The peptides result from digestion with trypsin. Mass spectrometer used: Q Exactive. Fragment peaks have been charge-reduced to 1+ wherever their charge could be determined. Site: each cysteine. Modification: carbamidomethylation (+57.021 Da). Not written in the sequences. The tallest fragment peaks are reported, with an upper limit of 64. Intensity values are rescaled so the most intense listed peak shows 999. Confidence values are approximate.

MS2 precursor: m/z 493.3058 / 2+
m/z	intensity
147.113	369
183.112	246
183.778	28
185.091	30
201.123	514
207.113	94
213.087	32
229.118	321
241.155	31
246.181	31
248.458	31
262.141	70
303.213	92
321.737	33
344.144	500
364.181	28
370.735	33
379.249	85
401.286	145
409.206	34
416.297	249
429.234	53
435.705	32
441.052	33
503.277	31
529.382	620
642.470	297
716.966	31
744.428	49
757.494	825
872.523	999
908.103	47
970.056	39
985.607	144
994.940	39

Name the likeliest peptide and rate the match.
LDDILIRK, near certain, 99%

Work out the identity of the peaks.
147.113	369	y1
183.112	246	n/a
183.778	28	n/a
185.091	30	n/a
201.123	514	a2
207.113	94	n/a
213.087	32	n/a
229.118	321	b2
241.155	31	n/a
246.181	31	n/a
248.458	31	n/a
262.141	70	n/a
303.213	92	y2
321.737	33	y5^2
344.144	500	b3
364.181	28	n/a
370.735	33	y6-NH3^2
379.249	85	y6^2
401.286	145	n/a
409.206	34	n/a
416.297	249	y3
429.234	53	n/a
435.705	32	n/a
441.052	33	n/a
503.277	31	n/a
529.382	620	y4
642.470	297	y5
716.966	31	n/a
744.428	49	n/a
757.494	825	y6
872.523	999	y7
908.103	47	n/a
970.056	39	n/a
985.607	144	p
994.940	39	n/a